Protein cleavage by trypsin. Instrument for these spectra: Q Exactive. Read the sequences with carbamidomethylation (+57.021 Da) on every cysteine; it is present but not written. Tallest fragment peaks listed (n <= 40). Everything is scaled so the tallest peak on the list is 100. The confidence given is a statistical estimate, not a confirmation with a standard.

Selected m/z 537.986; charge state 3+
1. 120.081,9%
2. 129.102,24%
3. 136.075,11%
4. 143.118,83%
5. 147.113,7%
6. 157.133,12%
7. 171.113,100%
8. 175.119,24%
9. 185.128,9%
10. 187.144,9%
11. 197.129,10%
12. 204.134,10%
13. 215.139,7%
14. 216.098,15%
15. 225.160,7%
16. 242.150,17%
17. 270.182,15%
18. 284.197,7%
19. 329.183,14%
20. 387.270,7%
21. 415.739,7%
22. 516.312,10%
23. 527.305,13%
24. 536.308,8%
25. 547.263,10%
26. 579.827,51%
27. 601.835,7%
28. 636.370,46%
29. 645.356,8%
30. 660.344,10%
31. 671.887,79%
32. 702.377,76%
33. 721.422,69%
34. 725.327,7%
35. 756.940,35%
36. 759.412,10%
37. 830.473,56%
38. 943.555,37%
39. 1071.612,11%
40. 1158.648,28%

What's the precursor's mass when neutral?
Multiplying (m/z − 1.00728) by 3 gives a neutral mass of 1610.936 Da.

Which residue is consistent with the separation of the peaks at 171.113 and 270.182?
The gap equals 99.069 and corresponds to valine (V), which has a residue mass of 99.068.

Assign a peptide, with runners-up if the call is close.
VAVALSQLKGEEVLR (confidence 0.99)

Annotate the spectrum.
b2 at 171.113 | a2 at 143.118 | y12++ at 671.887 | y6 at 702.377 | y13++ at 721.422 | y7 at 830.473 | y10++ at 579.827 | y11++ at 636.370 | y8 at 943.555 | y14++ at 756.940 | y10 at 1158.648 | y1 at 175.119 | int(QL) at 242.150 | int(SQ) at 216.098 | b3 at 270.182 | int(LSQ) at 329.183 | y9-H2O++ at 527.305 | int(AL-CO) at 157.133 | y9 at 1071.612 | y4 at 516.312 | int(AL) at 185.128 | y9++ at 536.308 | y5 at 645.356 | int(VAL) at 284.197 | y7++ at 415.739 | y3 at 387.270